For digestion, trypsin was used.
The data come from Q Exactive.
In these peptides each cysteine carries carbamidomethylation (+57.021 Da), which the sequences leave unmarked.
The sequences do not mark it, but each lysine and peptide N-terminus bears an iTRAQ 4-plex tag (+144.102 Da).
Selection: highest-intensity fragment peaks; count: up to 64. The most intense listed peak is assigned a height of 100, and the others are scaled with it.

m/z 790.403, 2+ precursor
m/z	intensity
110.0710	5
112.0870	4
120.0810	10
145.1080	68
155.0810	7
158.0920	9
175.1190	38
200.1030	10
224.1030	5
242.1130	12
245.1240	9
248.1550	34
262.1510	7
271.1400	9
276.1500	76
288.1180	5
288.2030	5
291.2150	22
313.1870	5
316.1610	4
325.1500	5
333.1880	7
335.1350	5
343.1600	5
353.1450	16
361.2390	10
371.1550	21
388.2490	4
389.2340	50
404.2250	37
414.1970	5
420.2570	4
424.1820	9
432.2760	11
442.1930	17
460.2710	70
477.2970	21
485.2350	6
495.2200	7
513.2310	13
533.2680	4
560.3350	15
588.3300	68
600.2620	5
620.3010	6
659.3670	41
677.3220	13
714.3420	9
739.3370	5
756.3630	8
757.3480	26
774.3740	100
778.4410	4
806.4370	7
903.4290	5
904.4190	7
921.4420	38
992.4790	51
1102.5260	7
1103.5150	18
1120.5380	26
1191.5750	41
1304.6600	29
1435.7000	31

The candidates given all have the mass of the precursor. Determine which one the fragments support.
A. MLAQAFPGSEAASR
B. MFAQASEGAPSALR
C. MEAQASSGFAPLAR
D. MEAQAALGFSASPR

The answer is A, MLAQAFPGSEAASR.

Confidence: 0.99
Peak annotations: {"y1": 175.12, "y2": 262.15, "y3": 333.19, "y4": 404.23, "y5": 533.27, "y6": 620.30, "y7": 677.32, "y8": 774.37, "y9": 921.44, "y10": 992.48, "y11": 1120.54, "y12": 1191.58, "y13": 1304.66, "b1": 276.15, "b2": 389.23, "b3": 460.27, "b4": 588.33, "b5": 659.37, "b6": 806.44, "y1-NH3": 158.09, "y2-NH3": 245.12, "y3-NH3": 316.16, "y8-H2O": 756.36, "y8-NH3": 757.35, "y9-H2O": 903.43, "y9-NH3": 904.42, "y11-H2O": 1102.53, "y11-NH3": 1103.52, "a1": 248.16, "a2": 361.24, "a3": 432.28, "a4": 560.34, "a6": 778.44, "PG internal": 155.08, "AQ internal": 200.10, "PGS-H2O internal": 224.10, "PGS internal": 242.11, "AQA internal": 271.14, "SEA internal": 288.12, "LAQ internal": 313.19, "PGSE internal": 371.16, "PGSEA internal": 442.19, "PGSEAA internal": 513.23, "Imm-R-NH3": 112.09, "Imm-F": 120.08, "tag ion": 145.11}